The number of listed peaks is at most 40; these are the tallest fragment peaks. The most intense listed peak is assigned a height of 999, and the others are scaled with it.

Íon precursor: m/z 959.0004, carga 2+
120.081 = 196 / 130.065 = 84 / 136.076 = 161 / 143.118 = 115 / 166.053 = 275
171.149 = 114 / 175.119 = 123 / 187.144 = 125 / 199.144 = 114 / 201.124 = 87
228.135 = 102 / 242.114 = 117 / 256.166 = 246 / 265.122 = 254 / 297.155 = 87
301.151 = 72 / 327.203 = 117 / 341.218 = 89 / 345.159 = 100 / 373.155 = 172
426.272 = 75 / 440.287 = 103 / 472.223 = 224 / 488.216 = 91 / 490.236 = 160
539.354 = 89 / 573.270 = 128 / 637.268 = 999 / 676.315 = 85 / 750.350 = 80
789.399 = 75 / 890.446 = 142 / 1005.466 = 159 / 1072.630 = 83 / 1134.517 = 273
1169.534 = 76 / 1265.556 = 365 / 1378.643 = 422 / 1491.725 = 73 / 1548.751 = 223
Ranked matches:
#1 VVGLGILMEDTLWNNSR: 99%
PTMs: none
Cleavages seen: 13 of 16
Protein match: Pur operon repressor (purR, A0A857DEY4)
Protein positions: 224-240
Assignments:
* 175.119 = y1
* 490.236 = y4
* 676.315 = y5
* 789.399 = y6
* 890.446 = y7
* 1005.466 = y8
* 1134.517 = y9
* 1265.556 = y10
* 1378.643 = y11
* 1491.725 = y12
* 1548.751 = y13
* 199.144 = b2
* 256.166 = b3
* 426.272 = b5
* 539.354 = b6
* 472.223 = y4-H2O
* 171.149 = a2
* 228.135 = GLG internal
* 327.203 = VGLG internal
* 341.218 = GLGI internal

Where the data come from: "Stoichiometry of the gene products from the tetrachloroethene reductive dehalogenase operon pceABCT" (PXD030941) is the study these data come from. The sample originates from Dehalobacter restrictus. Cleavage enzyme: trypsin. The peptide ions were fragmented by HCD; the mass spectrometer was Orbitrap Exploris 480.